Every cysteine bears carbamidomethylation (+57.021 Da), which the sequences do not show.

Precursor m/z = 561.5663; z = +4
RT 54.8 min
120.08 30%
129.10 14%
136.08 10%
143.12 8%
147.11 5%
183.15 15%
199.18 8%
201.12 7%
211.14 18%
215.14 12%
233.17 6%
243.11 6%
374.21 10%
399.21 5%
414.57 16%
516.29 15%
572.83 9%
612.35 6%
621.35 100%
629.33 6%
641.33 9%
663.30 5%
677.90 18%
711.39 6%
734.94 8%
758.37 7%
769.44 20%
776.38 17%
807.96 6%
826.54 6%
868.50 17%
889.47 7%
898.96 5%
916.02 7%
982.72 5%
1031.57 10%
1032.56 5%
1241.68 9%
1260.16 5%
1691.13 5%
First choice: LEGISEFLLPLYVKEIHSR
Conf.: 0.99
Intensity explained: 80%
Bond coverage: 11 of 18
Measured neutral mass: 2242.236 Da
Stretches of unproven order: L1-I4, S5-E6, E15-I16, H17-R19
Peak labels:
m/z 399.21: y3+
m/z 641.33: y5+
m/z 769.44: y6+
m/z 868.50: y7+
m/z 1031.57: y8+
m/z 516.29: y8++
m/z 572.83: y9++
m/z 1241.68: y10+
m/z 621.35: y10++
m/z 414.57: y10+++
m/z 677.90: y11++
m/z 807.96: y13++
m/z 916.02: y15++
m/z 629.33: b6+
m/z 776.38: b7+
m/z 889.47: b8+
m/z 612.35: y10-H2O++
m/z 758.37: b7-H2O+
m/z 215.14: a2+
m/z 183.15: internal LP-CO
m/z 201.12: internal IS
m/z 211.14: internal LP
m/z 374.21: internal PLY
m/z 120.08: immonium F
m/z 136.08: immonium Y

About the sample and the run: Experimental condition: run type: standard. Fragmentation | HCD. Material: synthetic peptides.